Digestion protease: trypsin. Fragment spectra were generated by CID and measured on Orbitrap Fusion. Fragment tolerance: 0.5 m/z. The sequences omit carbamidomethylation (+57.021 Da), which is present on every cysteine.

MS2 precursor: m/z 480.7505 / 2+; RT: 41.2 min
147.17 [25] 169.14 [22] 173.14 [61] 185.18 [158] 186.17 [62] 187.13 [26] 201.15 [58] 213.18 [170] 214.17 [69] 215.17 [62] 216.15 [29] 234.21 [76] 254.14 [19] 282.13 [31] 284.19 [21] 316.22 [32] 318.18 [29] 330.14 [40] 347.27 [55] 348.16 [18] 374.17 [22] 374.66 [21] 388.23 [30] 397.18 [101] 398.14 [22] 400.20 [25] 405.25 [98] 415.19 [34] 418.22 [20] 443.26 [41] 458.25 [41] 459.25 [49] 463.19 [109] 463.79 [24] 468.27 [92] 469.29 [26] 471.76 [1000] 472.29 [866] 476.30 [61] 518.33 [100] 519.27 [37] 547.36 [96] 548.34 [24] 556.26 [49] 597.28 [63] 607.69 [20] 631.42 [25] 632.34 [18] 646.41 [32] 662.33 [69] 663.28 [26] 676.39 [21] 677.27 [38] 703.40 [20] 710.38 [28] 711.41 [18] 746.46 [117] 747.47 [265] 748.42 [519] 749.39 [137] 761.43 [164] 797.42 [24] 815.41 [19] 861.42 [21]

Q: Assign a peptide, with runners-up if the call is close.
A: VDDILSGNK, secure, 99%

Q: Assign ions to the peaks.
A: [(147.17, "y1"), (318.18, "y3"), (405.25, "y4"), (518.33, "y5"), (631.42, "y6"), (746.46, "y7"), (861.42, "y8"), (330.14, "b3"), (443.26, "b4"), (556.26, "b5"), (388.23, "y4-NH3"), (797.42, "b8-NH3"), (471.76, "p-H2O(2+)"), (519.27, "y5 iso1")]

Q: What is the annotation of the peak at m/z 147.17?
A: The signal at m/z 147.17 corresponds to y1, namely the last residue (K), charge 1+.

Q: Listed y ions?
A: y1, y3, y4, y5, y6, y7 and y8.

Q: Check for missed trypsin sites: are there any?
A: No site was missed.

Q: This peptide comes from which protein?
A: monogalactosyldiacylglycerol synthase (AB1Y20_007868, A0AB34IUY2), residues 512 to 520.